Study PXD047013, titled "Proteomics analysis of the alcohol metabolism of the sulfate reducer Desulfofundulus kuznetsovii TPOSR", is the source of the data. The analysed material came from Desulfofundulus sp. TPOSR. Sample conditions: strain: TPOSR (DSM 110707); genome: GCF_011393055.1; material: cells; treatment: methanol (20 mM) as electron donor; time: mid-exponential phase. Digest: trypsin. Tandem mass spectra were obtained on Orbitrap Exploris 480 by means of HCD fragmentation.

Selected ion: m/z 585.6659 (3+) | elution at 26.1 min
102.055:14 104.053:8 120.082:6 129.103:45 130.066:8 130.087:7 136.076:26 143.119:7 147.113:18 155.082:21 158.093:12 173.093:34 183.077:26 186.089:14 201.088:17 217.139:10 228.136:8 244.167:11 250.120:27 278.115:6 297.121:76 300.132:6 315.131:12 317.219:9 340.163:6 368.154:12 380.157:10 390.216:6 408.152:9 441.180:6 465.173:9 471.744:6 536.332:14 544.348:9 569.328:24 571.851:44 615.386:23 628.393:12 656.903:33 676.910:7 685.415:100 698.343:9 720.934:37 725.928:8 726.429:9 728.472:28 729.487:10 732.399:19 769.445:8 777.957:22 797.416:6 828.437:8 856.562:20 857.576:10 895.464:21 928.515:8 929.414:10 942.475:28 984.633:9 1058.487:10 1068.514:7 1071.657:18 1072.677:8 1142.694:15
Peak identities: {"147.113": "y(1)", "317.219": "y(3)", "544.348": "y(5)", "615.386": "y(6)", "728.472": "y(7)", "856.562": "y(8)", "984.633": "y(9)", "1071.657": "y(10)", "536.332": "y(10)++", "1142.694": "y(11)", "571.851": "y(11)++", "628.393": "y(12)++", "656.903": "y(13)++", "685.415": "y(14)++", "720.934": "y(15)++", "777.957": "y(16)++", "201.088": "b(2)", "315.131": "b(3)", "129.103": "y(1)-H2O", "130.087": "y(1)-NH3", "769.445": "y(16)-NH3++", "183.077": "b(2)-H2O", "297.121": "b(3)-H2O", "102.055": "a(1)", "173.093": "a(2)", "158.093": "internal-AN-CO", "186.089": "internal-AN", "228.136": "internal-NL", "300.132": "internal-NAGG"}
Peptide call: EANAGGIASQKLANLGIK
Match confidence: firm
Could also be: -
Modified residues: none; Chemical formula: C75H131N23O25; Monoisotopic mass: 1753.9686 Da; Explained intensity: 63%; Bonds covered: 14 of 17; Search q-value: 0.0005; Order not shown by the fragments: E1-A2, N14-L15, G16-I17